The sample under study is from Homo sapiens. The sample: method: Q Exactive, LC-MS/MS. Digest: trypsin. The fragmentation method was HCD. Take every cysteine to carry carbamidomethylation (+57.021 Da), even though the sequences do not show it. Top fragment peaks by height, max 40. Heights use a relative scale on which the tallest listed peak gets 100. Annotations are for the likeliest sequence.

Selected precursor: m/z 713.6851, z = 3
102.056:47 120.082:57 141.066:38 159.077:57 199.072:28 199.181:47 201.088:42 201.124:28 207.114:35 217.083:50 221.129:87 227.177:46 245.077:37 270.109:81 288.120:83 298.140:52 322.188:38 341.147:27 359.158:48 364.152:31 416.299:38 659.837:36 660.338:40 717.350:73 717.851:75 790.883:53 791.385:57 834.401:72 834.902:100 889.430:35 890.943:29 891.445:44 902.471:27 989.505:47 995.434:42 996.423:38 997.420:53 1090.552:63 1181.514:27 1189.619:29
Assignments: y3 416.299 | y8 902.471 | y9 989.505 | y10 1090.552 | y11 1189.619 | y12^2+ 659.837 | y13^2+ 717.350 | y14^2+ 790.883 | y15^2+ 834.401 | y16^2+ 890.943 | b2 159.077 | b3 288.120 | b4 359.158 | b2-H2O 141.066 | b3-H2O 270.109 | b4-H2O 341.147 | int SE-H2O 199.072 | int EA 201.088 | int LS 201.124 | int SE 217.083 | int N[+0.9840]E 245.077 | imm E 102.056 | imm F 120.082 | y12^2+ 13C 660.338 | y13^2+ 13C 717.851 | y14^2+ 13C 791.385 | y15^2+ 13C 834.902 | y16^2+ 13C 891.445
Putative peptide: ASEALSFN[+0.9840]EVTSGAQDDLRK (99%)
Formula: C89H143N25O36; Monoisotopic mass: 2138.0128 Da; Share of listed intensity explained: 73%; Bond coverage: 12 of 19; Precursor neutral mass: 2138.033 Da